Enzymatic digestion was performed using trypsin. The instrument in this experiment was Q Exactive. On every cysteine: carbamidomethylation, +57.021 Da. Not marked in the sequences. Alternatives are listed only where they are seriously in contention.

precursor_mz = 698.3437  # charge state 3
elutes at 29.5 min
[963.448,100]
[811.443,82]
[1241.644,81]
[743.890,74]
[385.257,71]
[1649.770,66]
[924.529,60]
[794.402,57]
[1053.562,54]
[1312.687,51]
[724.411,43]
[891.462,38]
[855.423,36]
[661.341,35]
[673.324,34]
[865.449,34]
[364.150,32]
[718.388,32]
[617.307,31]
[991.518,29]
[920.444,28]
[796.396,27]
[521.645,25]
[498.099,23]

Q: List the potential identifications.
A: AYEAATSSASTELSTTHPIR
Match confidence: 0.99
Alternative assignments: none

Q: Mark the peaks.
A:
- b3, 364.150
- y3, 385.257
- y6, 724.411
- y14++, 743.890
- y15++, 794.402
- y7, 811.443
- y17++, 865.449
- y8, 924.529
- y9, 1053.562
- y11, 1241.644
- y12, 1312.687

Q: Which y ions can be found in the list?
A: y3, y6, y7, y8, y9, y11, y12, y14, y15 and y17.

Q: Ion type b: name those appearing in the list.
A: b3.

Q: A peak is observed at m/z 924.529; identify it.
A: m/z 924.529 is assigned as y8, that is, the last 8 residues (LSTTHPIR), charge 1+.

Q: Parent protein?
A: 14-3-3-like protein GF14 omicron (GRF11, Q9S9Z8), residues 152 to 171 (not unique: other genes encoding it, 3).